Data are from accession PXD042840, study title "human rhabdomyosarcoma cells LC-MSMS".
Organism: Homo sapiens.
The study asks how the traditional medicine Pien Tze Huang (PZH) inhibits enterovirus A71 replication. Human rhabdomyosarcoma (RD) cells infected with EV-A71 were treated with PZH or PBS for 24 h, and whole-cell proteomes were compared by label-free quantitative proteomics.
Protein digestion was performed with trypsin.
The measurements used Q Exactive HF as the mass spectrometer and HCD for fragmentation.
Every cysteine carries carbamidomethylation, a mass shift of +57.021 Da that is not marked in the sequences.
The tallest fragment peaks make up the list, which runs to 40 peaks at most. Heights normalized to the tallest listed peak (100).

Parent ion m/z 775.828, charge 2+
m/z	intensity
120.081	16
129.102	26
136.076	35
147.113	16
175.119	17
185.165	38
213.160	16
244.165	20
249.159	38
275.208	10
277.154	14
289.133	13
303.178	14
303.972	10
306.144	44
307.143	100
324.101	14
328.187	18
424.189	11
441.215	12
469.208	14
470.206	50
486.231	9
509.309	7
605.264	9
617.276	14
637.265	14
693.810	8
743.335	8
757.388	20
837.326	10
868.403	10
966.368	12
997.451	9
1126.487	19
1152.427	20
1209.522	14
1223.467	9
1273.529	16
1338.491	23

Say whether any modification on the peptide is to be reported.
No reportable modification.

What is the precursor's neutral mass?
Neutral mass: 1549.641 Da; formula: (m/z − 1.00728) × 2.

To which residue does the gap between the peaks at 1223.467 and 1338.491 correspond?
It works out to 115.024, which fits aspartate (D) (residue mass 115.027).

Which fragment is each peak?
147.113 = y(1); 244.165 = y(2); 837.326 = y(7); 966.368 = y(8); 1152.427 = y(10); 1223.467 = y(11); 1338.491 = y(12); 213.160 = b(2); 328.187 = b(3); 129.102 = y(1)-18; 185.165 = a(2)

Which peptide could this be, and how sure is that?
{"LVDAGEECDCGTPK": 0.99}
Likely also present: YLM[Oxidation]EEDEDAYKK, charge 2, m/z 775.34; its peaks: 275.208 = y(2); 277.154 = b(2); 424.189 = b(3); 509.309 = y(4); 868.403 = y(7); 997.451 = y(8); 1126.487 = y(9); 1273.529 = y(10)